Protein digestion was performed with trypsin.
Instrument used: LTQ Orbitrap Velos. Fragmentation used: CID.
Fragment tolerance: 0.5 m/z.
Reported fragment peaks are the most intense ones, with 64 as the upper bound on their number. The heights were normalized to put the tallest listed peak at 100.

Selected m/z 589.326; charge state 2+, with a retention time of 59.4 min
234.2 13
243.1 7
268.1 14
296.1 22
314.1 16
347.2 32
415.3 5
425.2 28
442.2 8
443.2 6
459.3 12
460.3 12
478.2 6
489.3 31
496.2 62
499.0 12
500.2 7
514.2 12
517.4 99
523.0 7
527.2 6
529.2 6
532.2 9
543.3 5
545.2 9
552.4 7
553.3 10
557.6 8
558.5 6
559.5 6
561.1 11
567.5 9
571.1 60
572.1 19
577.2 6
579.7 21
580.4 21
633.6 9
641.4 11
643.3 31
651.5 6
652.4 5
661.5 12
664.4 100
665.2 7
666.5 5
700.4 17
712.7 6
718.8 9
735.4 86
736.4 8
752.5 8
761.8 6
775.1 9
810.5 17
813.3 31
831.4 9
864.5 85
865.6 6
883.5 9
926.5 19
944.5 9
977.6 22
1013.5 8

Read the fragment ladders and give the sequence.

Precursor m/z 589.326, charge 2+, neutral mass 1176.637 Da.

y series, C-terminal residue first, counted from water plus a proton (19.018):
y2 234.2: +215.2 = tentatively K/Q + S, or N + T, order unknown
y3 347.2: +113.0 = L/I
y4 460.3: +113.1 = L/I
y5 517.4: +57.1 = G
y6 664.4: +147.0 = F
y7 735.4: +71.0 = A
y8 864.5: +129.1 = E
y9 977.6: +113.1 = L/I
The last y ion falls 200.0 short of MH+, which corresponds to tentatively A + E, or C + P, or L/I + S, or T + V, order unknown

Take a proton (1.007) as the start and read the b series from the N-terminus:
b? 314.1: +313.1 = a gap that this step does not resolve
b? 514.2: +200.1 = tentatively A + E, or C + P, or L/I + S, or T + V, order unknown
b? 831.4: +317.2 = tentatively M + W, order unknown
b? 944.5: +113.1 = L/I
Last b ion to whole peptide (MH+, less water): 215.1 = tentatively K/Q + S, or N + T, order unknown

These singly charged ions give only part of the sequence: <200.0>LEAFGLL<215.2>. L is written for L/I.

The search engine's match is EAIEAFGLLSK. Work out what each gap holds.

- EA: calculated 200.080, observed 200.0
- SK: calculated 215.127, observed 215.2
The whole peptide comes to 1176.639 Da, against 1176.637 measured.

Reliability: confident, 99%
Fragment assignments: y(2) = 234.2, y(3) = 347.2, y(4) = 460.3, y(5) = 517.4, y(6) = 664.4, y(7) = 735.4, y(8) = 864.5, y(9) = 977.6, y(9)++ = 489.3, b(3) = 314.1, b(5) = 514.2, b(8) = 831.4, b(9) = 944.5, b(4)-H2O = 425.2, b(5)-H2O = 496.2, b(6)-H2O = 643.3, b(7)-H2O = 700.4, b(9)-H2O = 926.5, b(10)-H2O = 1013.5, a(4) = 415.3, p-H2O++ = 580.4, y(7) isotope = 736.4, y(8) isotope = 865.6